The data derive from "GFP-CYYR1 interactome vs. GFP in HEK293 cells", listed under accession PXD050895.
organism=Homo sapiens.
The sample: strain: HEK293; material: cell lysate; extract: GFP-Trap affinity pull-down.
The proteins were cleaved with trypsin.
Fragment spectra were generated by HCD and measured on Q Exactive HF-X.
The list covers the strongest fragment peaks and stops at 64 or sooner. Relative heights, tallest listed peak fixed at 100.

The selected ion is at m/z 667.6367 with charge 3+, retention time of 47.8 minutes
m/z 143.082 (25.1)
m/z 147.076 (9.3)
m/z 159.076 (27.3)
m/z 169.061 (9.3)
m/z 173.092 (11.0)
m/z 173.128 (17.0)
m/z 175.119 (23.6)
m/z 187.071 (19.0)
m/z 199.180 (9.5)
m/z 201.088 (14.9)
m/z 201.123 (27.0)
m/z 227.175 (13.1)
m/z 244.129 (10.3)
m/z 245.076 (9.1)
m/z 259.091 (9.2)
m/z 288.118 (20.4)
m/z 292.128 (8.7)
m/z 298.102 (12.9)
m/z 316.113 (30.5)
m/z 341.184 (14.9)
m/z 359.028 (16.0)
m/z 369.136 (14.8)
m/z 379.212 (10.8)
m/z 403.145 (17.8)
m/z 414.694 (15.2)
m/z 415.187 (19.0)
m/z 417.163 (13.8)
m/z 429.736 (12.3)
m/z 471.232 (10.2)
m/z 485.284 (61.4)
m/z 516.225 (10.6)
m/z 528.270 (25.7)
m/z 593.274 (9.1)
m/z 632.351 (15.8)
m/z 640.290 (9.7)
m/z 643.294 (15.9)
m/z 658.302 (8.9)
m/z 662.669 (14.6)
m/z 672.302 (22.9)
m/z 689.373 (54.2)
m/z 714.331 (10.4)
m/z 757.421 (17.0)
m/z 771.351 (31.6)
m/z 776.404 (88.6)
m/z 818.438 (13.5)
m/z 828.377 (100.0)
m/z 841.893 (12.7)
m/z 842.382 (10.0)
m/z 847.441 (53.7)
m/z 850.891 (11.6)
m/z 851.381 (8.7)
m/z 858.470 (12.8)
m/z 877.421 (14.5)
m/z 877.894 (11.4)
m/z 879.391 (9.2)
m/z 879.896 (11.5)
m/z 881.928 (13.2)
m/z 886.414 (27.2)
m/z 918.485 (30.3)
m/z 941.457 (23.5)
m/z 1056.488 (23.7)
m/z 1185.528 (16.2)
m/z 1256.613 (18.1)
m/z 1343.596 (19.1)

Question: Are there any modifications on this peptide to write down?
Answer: No, none to report.

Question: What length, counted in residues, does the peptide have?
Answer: 20 residues long.

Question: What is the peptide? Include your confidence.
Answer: AATGEEVSAEDLGGADLHCR 99%

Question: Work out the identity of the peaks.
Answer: y8 828.377; y7 771.351; GEE internal 316.113; y4 528.270; b2 143.082; y10 1056.488; y1 175.119; y9 941.457; y13(2+) 672.302; TGE internal 288.118; y13 1343.596; y3 415.187; SAED internal 403.145; y11 1185.528; y5 643.294; y8(2+) 414.694; TGEE internal 417.163; GEE-H2O internal 298.102; y17(2+) isotope 879.896; y6 714.331; b3 244.129; y9(2+) 471.232; b7-H2O 640.290; y17(2+) 879.391; y11(2+) 593.274; b7 658.302

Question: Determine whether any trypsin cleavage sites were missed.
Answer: Missed cleavages: none.

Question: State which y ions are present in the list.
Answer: y1, y3, y4, y5, y6, y7, y8, y9, y10, y11, y13 and y17.

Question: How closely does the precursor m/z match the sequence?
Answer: The m/z calculates to 667.6375, so the error is -1.1 ppm.

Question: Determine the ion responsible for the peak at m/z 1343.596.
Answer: The ion y13 accounts for m/z 1343.596: the last 13 residues (SAEDLGGADLHCR), charge 1+.